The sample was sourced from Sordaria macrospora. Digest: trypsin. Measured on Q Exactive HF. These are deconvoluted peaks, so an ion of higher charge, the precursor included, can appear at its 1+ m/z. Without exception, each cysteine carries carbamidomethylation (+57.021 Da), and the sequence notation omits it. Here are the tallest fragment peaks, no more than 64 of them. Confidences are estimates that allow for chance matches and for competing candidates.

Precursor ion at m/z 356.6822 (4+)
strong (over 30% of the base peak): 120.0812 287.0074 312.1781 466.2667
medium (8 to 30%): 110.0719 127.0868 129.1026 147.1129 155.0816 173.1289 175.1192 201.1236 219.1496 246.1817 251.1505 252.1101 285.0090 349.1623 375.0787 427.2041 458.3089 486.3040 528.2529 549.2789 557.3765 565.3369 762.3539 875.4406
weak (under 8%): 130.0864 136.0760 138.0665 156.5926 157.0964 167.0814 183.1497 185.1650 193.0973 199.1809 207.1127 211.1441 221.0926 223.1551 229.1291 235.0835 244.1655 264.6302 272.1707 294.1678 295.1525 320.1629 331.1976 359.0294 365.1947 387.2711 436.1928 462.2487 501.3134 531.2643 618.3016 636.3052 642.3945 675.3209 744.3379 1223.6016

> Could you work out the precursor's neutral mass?
(m/z − 1.00728) × 4 = 1422.700 Da.

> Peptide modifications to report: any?
None to report.

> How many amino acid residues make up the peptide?
12 amino acid residues.

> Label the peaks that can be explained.
imm(H) 110.07, imm(F) 120.08, y2++ 156.59, a2 173.13, y1 175.12, b2 201.12, internal HL-CO 223.16, internal HL 251.15, internal NH 252.11, y4++ 264.63, y2-H2O 294.17, y2-NH3 295.15, y2 312.18, internal PNH 349.16, internal NHL 365.19, y3 427.20, internal SPNH 436.19, internal PNHL 462.25, y4 528.25, b5-H2O 531.26, b5 549.28, y5 675.32, y6-H2O 744.34, y6 762.35, y7 875.44, y10 1223.60

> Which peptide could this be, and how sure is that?
ISPNHLSFTDHR, high, 99%

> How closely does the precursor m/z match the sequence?
The deviation from the calculated m/z of 356.6824 is -0.5 ppm.

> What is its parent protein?
Isotrichodermin C-15 hydroxylase (SMACR_01399, A0A8S8ZSR9), residues 86 to 97.

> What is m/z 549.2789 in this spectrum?
m/z 549.2789 is identified as b5, representing the first 5 residues (ISPNH), charge 1+.

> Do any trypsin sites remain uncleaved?
None present.